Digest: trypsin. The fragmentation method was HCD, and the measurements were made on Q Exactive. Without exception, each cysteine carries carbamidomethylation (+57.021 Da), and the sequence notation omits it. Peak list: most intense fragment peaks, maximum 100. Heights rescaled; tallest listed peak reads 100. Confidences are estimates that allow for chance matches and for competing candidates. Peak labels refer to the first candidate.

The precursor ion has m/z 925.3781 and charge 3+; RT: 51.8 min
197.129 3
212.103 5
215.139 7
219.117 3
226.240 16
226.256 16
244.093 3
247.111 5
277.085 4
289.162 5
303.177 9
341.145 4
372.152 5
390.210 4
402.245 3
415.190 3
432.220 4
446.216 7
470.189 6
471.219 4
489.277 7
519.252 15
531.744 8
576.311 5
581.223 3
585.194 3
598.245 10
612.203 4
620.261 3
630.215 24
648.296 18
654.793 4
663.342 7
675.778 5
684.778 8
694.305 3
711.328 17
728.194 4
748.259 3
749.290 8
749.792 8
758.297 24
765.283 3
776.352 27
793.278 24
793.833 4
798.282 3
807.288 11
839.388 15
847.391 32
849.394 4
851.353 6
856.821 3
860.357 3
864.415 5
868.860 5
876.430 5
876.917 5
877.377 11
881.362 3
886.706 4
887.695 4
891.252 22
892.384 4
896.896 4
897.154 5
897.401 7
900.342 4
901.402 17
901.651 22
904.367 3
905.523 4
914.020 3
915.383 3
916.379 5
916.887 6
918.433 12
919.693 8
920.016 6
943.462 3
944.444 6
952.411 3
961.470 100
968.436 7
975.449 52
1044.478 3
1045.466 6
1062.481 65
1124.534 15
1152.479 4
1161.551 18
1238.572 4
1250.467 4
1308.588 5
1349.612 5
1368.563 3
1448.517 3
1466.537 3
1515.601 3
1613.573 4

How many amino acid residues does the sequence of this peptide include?
A total of 24 residues.

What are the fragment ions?
303.177,y2 +QR
432.220,y3 +E
519.252,y4 +S
648.296,y5 +E
776.352,y6 +Q
847.391,y7 +A
918.433,y8 +A
975.449,y9 +G
1062.481,y10 +S
531.744,y10++
1161.551,y11 +V
1308.588,y12 +M(+15.99)
654.793,y12++
212.103,b2 +NP
341.145,b3 +E
470.189,b4 +E
598.245,b5 +Q
711.328,b6 +L
839.388,b7 +Q
968.436,b8 +E
1250.467,b10 +S(+79.97)D
1466.537,b12 +SE
1613.573,b13 +M(+15.99)
415.190,y3-NH3
901.402,y8-NH3
1044.478,y10-H2O
1045.466,y10-NH3
581.223,b5-NH3
694.305,b6-NH3
1152.479,b10-H3PO4
1368.563,b12-H3PO4
1448.517,b12-H2O
1515.601,b13-H3PO4
919.693,precursor-NH3+++
219.117,internal M(+15.99)V-CO
247.111,internal M(+15.99)V
277.085,internal EM(+15.99)

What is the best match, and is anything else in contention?
* NPEEQLQES(+79.97)DSEM(+15.99)VSGAAQESEQR (prob. 0.85)
* NPEEQLQESDS(+79.97)EM(+15.99)VSGAAQESEQR (prob. 0.15)

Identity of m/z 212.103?
The ion b2 accounts for m/z 212.103: the first 2 residues (NP), charge 1+.